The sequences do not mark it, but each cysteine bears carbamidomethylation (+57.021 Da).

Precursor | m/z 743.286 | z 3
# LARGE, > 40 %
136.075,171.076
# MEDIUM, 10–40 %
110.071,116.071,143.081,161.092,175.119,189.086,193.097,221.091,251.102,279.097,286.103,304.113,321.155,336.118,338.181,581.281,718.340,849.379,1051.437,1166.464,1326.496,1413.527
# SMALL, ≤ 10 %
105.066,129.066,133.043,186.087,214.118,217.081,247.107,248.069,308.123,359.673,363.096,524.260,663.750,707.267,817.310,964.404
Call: STDYGAGYSCDSDMHGWYR
Probability correct: 99%
Lower-ranked matches: none found
PTMs: only the fixed ones
Molecular formula: C94H126N26O34S2
Backbone bonds with an ion: 14 of 18
Source protein: Uromodulin (Umod, P27590)
Protein positions: 189-207
Organism: Rattus norvegicus
Precursor neutral mass: 2226.836 Da
Ion assignments: 110.071 = immonium H, 129.066 = int GA, 133.043 = immonium C(cam), 136.075 = immonium Y, 161.092 = a2, 171.076 = b2-H2O, 175.119 = y1, 186.087 = int GAG, 189.086 = b2, 193.097 = int YG-CO, 217.081 = int TD, 221.091 = int YG, 248.069 = int SC, 251.102 = int YS, 279.097 = int DY, 286.103 = b3-H2O, 304.113 = b3, 308.123 = int GYS, 321.155 = y2-NH3, 336.118 = int DYG, 338.181 = y2, 359.673 = y5²⁺, 363.096 = int SCD, 524.260 = y3, 581.281 = y4, 663.750 = y10²⁺, 707.267 = y11²⁺, 718.340 = y5, 817.310 = y13²⁺, 849.379 = y6, 964.404 = y7, 1051.437 = y8, 1166.464 = y9, 1326.496 = y10, 1413.527 = y11

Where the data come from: Material from Rattus norvegicus was analysed. Conditions of this sample: method: nanoLC-MS/MS, data-dependent acquisition, label-free. Proteins were proteolysed with trypsin.